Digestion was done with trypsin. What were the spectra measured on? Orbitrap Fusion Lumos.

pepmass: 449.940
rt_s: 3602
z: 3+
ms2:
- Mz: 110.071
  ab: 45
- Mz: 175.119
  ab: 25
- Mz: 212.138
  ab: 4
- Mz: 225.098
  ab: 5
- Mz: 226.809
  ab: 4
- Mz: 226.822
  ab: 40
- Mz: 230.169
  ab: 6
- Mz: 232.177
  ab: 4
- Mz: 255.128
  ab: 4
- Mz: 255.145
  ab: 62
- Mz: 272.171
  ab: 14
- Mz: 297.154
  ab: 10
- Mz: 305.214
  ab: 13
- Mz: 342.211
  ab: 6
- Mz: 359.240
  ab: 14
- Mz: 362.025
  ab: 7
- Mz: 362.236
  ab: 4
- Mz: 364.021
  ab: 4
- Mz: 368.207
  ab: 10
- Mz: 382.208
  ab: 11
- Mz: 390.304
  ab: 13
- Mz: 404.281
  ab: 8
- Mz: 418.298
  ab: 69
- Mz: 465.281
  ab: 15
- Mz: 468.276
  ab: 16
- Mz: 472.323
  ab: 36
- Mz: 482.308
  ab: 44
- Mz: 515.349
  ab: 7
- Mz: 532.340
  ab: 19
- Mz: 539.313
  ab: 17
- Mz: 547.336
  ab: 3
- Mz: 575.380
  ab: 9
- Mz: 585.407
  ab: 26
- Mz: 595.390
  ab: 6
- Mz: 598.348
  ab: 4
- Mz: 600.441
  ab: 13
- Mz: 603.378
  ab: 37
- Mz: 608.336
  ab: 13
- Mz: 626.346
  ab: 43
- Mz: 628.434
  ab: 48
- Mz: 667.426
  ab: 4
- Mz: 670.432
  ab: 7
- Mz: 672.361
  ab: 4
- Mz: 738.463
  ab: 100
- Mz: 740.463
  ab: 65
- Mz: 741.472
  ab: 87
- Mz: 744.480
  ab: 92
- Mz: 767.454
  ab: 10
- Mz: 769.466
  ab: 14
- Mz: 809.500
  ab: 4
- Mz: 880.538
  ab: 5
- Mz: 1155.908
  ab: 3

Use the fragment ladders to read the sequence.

The precursor at m/z 449.940 with charge 3+ has a neutral mass of 1346.798 Da.

Here is the y series, read from the C-terminus and starting from water plus a proton (19.018):
y1 175.119: +156.101 = R
y3 359.240: +184.121 = a gap that fits A + L/I (order open)
y4 472.323: +113.083 = L/I
y5 585.407: +113.084 = L/I
y7 809.500: +224.093 = a gap that fits H + S (order open)
y8 880.538: +71.038 = A
From the final y ion to the whole peptide (MH+): 467.27 = Y with the terminal +304.21

For the b series, read from the N-terminus and start from a proton (1.007):
b1 468.276: +467.269 = Y with the terminal +304.21
b2 539.313: +71.037 = A
b3 626.346: +87.033 = S

Joining the ladders at b 626.346 and y 585.407: 137.06 = H

Putting the steps together: [TMTpro]-YASHLL{184.121}R. This is not a full sequence. L is written for L/I.

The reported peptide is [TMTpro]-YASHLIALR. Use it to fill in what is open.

- AL: calculated 184.121, observed 184.121
Total: 1346.800 Da calculated, 1346.798 Da from the precursor.

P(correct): 99%
Assigned peaks:
175.119	y1
359.240	y3
472.323	y4
585.407	y5
809.500	y7
880.538	y8
468.276	b1
539.313	b2
626.346	b3
382.208	b4²⁺
342.211	y3-NH3
608.336	b3-H2O
598.348	a3
110.071	imm. H
305.214	cleaved tag